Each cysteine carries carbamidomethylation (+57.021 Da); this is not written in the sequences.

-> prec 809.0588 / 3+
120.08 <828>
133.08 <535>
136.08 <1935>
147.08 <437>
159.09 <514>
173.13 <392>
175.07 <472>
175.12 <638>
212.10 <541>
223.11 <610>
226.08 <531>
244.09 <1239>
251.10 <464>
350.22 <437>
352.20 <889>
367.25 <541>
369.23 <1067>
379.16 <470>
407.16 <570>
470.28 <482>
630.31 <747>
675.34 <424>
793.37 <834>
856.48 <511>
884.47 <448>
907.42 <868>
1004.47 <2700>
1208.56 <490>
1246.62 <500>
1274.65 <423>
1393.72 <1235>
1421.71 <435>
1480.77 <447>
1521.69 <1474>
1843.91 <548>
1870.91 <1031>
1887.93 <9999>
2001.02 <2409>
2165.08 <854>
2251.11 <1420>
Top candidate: SSSYLPLRPSEGFPNYCTPPR - 99%
Mods: only the fixed ones | Formula: C108H161N29O33S | Share of listed intensity explained: 84% | Bond coverage: 13 of 20 | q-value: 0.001 | From protein: Keratinocyte proline-rich protein (KPRP, Q5T749) | Observed mass: 2424.155 Da | Cleavage: one end was not made by the enzyme
Ions assigned: 175.12: y1, 369.23: y3, 470.28: y4, 630.31: y5, 793.37: y6, 907.42: y7, 1004.47: y8, 1208.56: y10, 1521.69: y13, 1887.93: y16, 2001.02: y17, 2251.11: y19, 175.07: b2, 1274.65: b12, 1421.71: b13, 352.20: y3-NH3, 1870.91: y16-NH3, 244.09: b3-H2O, 407.16: b4-H2O, 147.08: a2, 1393.72: a13, 212.10: PN internal, 223.11: SY-CO internal, 251.10: SY internal, 367.25: PLR internal, 120.08: F immonium, 136.08: Y immonium

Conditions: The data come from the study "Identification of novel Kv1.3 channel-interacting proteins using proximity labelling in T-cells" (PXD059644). Species of origin: Homo sapiens. Sample conditions: strain: Jurkat clone E6-1; material: cells; medium: RPMI-1640 with 10% FBS. Protease: trypsin. The data come from Q Exactive. These are deconvoluted peaks, so an ion of higher charge, the precursor included, can appear at its 1+ m/z.